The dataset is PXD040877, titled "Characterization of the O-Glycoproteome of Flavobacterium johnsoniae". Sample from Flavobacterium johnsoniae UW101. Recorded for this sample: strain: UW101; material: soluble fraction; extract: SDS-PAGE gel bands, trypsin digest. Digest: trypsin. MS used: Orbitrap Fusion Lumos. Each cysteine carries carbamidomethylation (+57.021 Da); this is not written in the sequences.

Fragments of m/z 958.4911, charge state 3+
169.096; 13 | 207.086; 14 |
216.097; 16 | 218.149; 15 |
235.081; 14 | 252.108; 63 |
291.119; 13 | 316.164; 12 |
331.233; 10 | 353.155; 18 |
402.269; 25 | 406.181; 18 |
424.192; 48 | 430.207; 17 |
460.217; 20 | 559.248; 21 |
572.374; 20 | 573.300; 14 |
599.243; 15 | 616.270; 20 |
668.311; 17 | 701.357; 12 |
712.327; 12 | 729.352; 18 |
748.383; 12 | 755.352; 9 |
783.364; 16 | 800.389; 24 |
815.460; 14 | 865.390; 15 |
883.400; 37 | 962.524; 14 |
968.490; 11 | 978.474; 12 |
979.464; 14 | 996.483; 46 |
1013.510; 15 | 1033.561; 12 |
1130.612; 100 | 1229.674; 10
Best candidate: HNTAPFSQIKIEDYVPAFNEGIALAK 0.99
Modifications: none; Molecular formula: C132H201N33O39; Mass error: -8.5 ppm; Cleavages seen: 15 of 25; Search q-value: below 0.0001; Protein: Peptidase family M3 Oligopeptidase A (Fjoh_0429, A5FMU9); Position in protein: 12-37
Fragment assignments:
y2: 218.149
y3: 331.233
y4: 402.269
y6: 572.374
y8: 815.460
y9: 962.524
y10: 1033.561
y11: 1130.612
y12: 1229.674
b2: 252.108
b3: 353.155
b4: 424.192
b6: 668.311
b8: 883.400
b9: 996.483
b2-NH3: 235.081
b4-H2O: 406.181
b8-H2O: 865.390
b9-H2O: 978.474
b9-NH3: 979.464
a9: 968.490
internal AP: 169.096
internal NT: 216.097
internal APF: 316.164
internal PAFN: 430.207
internal PFSQ: 460.217
internal PAFNE: 559.248
internal PFSQI: 573.300
internal PAFNEG: 616.270